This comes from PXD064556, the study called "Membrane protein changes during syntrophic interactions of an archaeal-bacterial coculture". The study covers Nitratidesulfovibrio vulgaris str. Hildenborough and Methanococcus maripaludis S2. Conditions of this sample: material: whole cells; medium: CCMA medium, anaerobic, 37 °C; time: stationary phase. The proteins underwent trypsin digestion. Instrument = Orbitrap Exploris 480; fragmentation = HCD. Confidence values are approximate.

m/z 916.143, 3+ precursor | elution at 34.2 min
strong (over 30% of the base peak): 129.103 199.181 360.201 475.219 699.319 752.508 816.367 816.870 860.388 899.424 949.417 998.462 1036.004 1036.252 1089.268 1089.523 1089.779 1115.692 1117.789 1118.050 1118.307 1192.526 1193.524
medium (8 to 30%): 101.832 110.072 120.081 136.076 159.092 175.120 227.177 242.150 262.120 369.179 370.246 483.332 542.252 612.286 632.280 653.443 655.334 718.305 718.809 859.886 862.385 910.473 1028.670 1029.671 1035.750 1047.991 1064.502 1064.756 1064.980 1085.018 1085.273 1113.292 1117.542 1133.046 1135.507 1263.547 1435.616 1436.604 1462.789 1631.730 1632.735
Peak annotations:
- y1 +R, 175.120
- y3 +QG, 360.201
- y5 +HD, 612.286
- y6 +S, 699.319
- y7 +Y, 862.385
- y8 +S, 949.417
- y9 +W, 1135.507
- y10 +G, 1192.526
- y11 +A, 1263.547
- y11++, 632.280
- y13 +GD, 1435.616
- y13++, 718.305
- y15 +PV, 1631.730
- y15++, 816.367
- y16++ +S, 859.886
- b3 +KLQ, 370.246
- b4 +I, 483.332
- b6 +GL, 653.443
- b7 +V, 752.508
- b9 +YI, 1028.670
- b10 +S, 1115.692
- precursor-NH3+++, 910.473
- PVGD internal, 369.179
- H immonium, 110.072
- Y immonium, 136.076
- W immonium, 159.092
- y13++ isotope, 718.809
- y15++ isotope, 816.870
- y16++ isotope, 860.388
- b9 isotope, 1029.671
- y10 isotope, 1193.524
- y15 isotope, 1632.735
Putative IDs:
- KLQIGLVYISPVGDAGWSYSHDQGR 0.99
Chemical formula: C124H188N34O37; Calculated monoisotopic mass: 2745.3875 Da; Matched intensity: 46%; Bonds covered: 16 of 24; Organism: Nitratidesulfovibrio vulgaris; Order taken from the database: K1-Q3, G5-L6, Y8-I9, P11-V12, G13-D14, H21-D22, Q23-G24